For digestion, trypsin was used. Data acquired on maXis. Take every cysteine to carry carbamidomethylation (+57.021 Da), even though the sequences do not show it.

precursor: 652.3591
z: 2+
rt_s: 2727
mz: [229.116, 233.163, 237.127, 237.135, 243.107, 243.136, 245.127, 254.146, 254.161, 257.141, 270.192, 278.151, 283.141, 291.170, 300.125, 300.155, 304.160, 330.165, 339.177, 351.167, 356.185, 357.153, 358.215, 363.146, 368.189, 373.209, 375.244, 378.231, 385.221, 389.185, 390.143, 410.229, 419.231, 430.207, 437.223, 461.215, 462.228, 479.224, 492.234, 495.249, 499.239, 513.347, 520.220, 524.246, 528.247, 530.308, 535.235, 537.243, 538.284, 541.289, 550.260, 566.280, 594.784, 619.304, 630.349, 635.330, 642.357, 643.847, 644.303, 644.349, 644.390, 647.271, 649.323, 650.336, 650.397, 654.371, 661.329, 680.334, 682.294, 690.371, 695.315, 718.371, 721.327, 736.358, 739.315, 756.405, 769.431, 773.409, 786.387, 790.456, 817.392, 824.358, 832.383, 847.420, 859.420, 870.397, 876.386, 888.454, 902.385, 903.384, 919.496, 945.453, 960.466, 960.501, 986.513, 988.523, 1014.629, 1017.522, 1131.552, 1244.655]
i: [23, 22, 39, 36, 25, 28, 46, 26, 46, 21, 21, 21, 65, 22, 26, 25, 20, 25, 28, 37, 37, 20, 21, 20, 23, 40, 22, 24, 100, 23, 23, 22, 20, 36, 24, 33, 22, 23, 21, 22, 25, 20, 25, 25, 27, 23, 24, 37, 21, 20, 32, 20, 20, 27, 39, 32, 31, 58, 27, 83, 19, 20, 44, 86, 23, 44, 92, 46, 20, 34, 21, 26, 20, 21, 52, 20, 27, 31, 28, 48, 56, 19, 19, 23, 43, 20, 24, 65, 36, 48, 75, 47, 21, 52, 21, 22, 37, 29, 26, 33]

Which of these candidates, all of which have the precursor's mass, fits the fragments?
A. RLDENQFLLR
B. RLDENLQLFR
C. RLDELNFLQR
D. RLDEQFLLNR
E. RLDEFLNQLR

E = RLDEFLNQLR.

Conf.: confident, 99%
Identified fragments:
| m/z | ion |
|---|---|
| 385.221 | b3 |
| 661.329 | b5 |
| 644.349 | parent-17(2+) iso1 |
| 919.496 | y7 |
| 888.454 | b7 |
| 643.847 | parent-17(2+) |
| 790.456 | y6 |
| 644.303 | b5-17 |
| 368.189 | b3-17 |
| 530.308 | y4 |
| 270.192 | b2 |
| 756.405 | b6-18 |